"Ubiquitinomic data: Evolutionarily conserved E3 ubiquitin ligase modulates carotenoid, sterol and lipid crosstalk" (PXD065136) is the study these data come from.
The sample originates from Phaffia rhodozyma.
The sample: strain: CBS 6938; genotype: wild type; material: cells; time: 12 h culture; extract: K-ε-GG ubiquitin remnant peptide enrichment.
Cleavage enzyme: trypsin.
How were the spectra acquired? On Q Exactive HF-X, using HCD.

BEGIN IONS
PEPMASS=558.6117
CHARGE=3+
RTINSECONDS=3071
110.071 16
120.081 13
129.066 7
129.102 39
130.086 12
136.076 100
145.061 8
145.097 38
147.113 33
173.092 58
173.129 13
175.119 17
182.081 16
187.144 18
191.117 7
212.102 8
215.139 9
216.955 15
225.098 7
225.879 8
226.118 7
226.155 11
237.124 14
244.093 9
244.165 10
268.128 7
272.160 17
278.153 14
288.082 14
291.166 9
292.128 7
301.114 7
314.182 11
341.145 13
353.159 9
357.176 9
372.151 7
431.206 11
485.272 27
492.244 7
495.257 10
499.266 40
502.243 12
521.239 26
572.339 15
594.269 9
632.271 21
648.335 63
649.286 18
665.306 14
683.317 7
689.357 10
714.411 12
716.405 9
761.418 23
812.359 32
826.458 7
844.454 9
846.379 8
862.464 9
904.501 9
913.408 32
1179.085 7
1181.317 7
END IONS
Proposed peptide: KPSTAYLTYQNEMK - 99%
Modified residues: none
Molecular formula: C74H116N18O24S
Calculated mass: 1672.8131 Da
Explained intensity: 56%
Cleavages seen: 8 of 13
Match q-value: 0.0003
Precursor neutral mass: 1672.813 Da
Stretches of unproven order: K1-P2, S3-A5, Y9-Q10, N11-E12
Assignments: 147.113 -> y1+, 278.153 -> y2+, 521.239 -> y4+, 812.359 -> y6+, 913.408 -> y7+, 226.155 -> b2+, 485.272 -> b5+, 648.335 -> b6+, 761.418 -> b7+, 862.464 -> b8+, 129.102 -> y1-H2O+, 130.086 -> y1-NH3+, 632.271 -> y5-NH3+, 844.454 -> b8-H2O+, 145.097 -> internal-TA-CO, 173.092 -> internal-TA, 187.144 -> internal-LT-CO, 215.139 -> internal-LT, 244.093 -> internal-NE, 292.128 -> internal-YQ, 357.176 -> internal-PSTA, 372.151 -> internal-QNE, 136.076 -> imm Y